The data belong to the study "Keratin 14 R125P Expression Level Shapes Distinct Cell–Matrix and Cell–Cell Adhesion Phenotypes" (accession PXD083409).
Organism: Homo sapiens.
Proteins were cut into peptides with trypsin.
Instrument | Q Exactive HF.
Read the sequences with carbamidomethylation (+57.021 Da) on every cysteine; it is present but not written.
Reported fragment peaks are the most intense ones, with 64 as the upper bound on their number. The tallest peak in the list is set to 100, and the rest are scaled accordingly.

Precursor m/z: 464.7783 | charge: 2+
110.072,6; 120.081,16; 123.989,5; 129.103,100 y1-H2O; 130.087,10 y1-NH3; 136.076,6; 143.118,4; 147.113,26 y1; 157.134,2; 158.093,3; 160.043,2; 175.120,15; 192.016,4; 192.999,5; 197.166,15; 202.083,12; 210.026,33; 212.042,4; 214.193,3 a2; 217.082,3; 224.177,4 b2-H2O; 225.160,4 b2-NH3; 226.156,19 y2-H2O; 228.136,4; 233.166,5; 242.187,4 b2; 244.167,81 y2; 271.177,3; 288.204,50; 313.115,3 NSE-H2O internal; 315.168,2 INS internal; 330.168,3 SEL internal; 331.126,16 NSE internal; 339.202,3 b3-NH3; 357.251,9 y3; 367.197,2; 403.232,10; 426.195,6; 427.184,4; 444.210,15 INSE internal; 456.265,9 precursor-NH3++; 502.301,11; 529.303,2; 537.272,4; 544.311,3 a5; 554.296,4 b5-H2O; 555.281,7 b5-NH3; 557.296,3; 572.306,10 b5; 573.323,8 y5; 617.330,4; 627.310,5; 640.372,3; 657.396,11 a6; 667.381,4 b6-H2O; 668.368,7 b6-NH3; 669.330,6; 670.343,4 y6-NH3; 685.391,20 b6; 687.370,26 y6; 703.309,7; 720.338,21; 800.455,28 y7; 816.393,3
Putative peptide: KINSELPK
Certainty: 75%
Precursor neutral mass: 927.542 Da